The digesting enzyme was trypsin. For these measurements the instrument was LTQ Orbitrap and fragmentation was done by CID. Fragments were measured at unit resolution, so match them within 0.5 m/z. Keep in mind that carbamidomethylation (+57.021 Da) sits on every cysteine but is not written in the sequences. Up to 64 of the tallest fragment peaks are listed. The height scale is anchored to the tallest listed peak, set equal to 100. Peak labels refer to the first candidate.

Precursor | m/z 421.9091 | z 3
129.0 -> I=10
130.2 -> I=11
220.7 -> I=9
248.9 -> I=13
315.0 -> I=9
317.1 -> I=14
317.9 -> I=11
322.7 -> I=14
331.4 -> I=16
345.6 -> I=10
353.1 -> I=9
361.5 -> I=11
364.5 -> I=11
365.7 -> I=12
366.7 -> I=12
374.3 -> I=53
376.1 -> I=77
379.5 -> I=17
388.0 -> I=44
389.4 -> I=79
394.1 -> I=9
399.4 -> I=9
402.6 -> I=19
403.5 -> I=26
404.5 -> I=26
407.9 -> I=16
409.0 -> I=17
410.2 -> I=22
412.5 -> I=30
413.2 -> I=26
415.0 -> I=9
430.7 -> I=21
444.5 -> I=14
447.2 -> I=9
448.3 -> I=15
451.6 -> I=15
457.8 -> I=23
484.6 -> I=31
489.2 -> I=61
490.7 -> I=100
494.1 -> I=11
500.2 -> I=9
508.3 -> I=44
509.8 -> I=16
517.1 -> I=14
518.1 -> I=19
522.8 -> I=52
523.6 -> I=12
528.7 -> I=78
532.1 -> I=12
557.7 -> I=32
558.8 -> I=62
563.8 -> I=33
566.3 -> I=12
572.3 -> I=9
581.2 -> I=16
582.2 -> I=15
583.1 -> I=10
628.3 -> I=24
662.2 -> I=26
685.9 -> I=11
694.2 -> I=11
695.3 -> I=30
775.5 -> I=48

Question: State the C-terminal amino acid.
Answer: Lysine (K)

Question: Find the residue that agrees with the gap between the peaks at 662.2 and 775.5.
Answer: Gap: 113.3 | Match: leucine or isoleucine (L/I) | Residue mass: 113.1

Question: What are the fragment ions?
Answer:
  376.1 y(4)
  489.2 y(5)
  365.7 y(7)++
  508.3 y(9)++
  558.8 y(10)++
  662.2 b(5)
  775.5 b(6)
  388.0 b(6)++
  129.0 y(1)-H2O
  517.1 b(4)-NH3

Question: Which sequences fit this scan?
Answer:
- FTREQIIASAK	almost certain, 99%

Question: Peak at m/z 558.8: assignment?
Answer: m/z 558.8, ion y(10)++, the last 10 residues (TREQIIASAK), charge 2+.